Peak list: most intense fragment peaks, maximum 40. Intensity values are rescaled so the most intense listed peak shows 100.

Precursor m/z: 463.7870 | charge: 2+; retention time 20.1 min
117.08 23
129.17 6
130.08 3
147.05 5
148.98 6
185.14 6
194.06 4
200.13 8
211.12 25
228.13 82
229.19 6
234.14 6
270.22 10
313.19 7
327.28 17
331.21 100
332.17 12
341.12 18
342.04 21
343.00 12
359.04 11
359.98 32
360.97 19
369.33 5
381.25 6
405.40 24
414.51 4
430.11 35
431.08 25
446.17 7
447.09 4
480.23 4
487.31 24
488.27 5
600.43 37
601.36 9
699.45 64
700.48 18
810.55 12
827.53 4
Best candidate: VQVIGVPSK
Confidence: 0.99
Mods: none; Theoretical neutral mass: 925.5597 Da; Intensity explained: 68%; Cleavages seen: 8 of 8; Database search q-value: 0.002; Source protein: AMP-dependent synthetase and ligase (Ccel_1862, B8I367); Protein positions: 468-476; Species: Ruminiclostridium cellulolyticum; Observed mass: 925.559 Da; Specificity: one end was not made by the enzyme; Residues the ladder does not order: none
Matched peaks:
| m/z | ion |
|---|---|
| 147.05 | y1 |
| 234.14 | y2 |
| 331.21 | y3 |
| 430.11 | y4 |
| 487.31 | y5 |
| 600.43 | y6 |
| 699.45 | y7 |
| 827.53 | y8 |
| 414.51 | y8^2+ |
| 228.13 | b2 |
| 327.28 | b3 |
| 129.17 | y1-18 |
| 313.19 | y3-18 |
| 810.55 | y8-17 |
| 405.40 | y8-18^2+ |
| 211.12 | b2-17 |
| 480.23 | b5-17 |
| 200.13 | a2 |
| 488.27 | y5 iso1 |
| 601.36 | y6 iso1 |
| 700.48 | y7 iso1 |

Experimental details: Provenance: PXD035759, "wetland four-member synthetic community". Experimental condition: organism: Ruminiclostridium cellulolyticum + Desulfovibrio vulgaris + Methanospirillum hungatei + Methanosaeta concilii; strain: H10 + Hildenborough + JF-1 + GP6; material: cells (quad-culture cell pellet); medium: modified VM medium with 10 g/L cellulose. The proteins had been digested by trypsin. Run on LTQ Orbitrap Elite, fragmented with HCD. Fragment tolerance: 0.5 m/z.